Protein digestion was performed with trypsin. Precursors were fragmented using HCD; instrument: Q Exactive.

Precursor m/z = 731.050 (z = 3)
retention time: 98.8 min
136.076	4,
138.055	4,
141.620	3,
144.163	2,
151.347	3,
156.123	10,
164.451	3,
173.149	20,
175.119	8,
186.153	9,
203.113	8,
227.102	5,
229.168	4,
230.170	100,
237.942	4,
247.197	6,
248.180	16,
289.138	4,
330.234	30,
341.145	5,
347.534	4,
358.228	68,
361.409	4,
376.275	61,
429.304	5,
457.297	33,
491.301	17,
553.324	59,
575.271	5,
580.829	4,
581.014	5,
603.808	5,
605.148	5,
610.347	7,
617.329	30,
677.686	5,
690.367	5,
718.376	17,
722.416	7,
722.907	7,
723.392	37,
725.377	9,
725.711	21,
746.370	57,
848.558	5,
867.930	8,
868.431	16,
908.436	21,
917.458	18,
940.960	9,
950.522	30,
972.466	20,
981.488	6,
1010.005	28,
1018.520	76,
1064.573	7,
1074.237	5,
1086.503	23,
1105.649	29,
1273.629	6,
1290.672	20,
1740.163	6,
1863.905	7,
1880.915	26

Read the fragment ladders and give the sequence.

From precursor m/z 731.050 and charge 3+, the neutral mass comes to 2190.128 Da.

From a start of water plus a proton (19.018), the y ions read from the C-terminal end:
y1 376.275: +357.257 = K(+229.16)
y2 491.301: +115.026 = D
y3 848.558: +357.257 = K(+229.16)
y5 1105.649: +257.091 = a gap that may be C(+57.02) + P, or E + Q (this step gives no order)
What is left from the last y ion to MH+: 1085.49 = an unassigned stretch

b-ion ladder, read starting at the N-terminus, from a single proton (1.007):
b1 358.228: +357.221 = Q with the terminal +229.16
b2 457.297: +99.069 = V
b3 617.329: +160.032 = C(+57.02)
b4 746.370: +129.041 = E
b6 972.466: +226.096 = a gap that may be E + P (this step gives no order)
b7 1086.503: +114.037 = N

Putting the steps together: [TMT6plex]-QVC[Carbamidomethyl]E{226.096}N{257.091}K[TMT6plex]DK[TMT6plex]. This is not a full sequence.

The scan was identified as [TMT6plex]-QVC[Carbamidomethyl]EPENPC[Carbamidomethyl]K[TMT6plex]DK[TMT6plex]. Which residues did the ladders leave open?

226.096: PE, 226.095 by calculation
257.091: PC[Carbamidomethyl], 257.083 by calculation
The whole peptide comes to 2190.138 Da, against 2190.128 measured.

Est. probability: 99%
What each peak is: {"230.17": "whole tag", "358.23": "b(1)", "376.28": "y(1)", "553.32": "y(5) 2+", "746.37": "b(4)", "723.39": "y(8) 2+", "457.30": "b(2)", "330.23": "a(1)", "617.33": "b(3)", "1105.65": "y(5)", "1086.50": "b(7)", "725.71": "precursor-NH3 3+ M+1", "908.44": "b(11) 2+", "972.47": "b(6)", "917.46": "y(11) 2+", "491.30": "y(2)", "718.38": "a(4)", "725.38": "precursor-NH3 3+", "867.93": "y(10) 2+", "610.35": "y(6) 2+", "848.56": "y(3)", "341.15": "internal PEN", "429.30": "a(2)", "227.10": "internal EP"}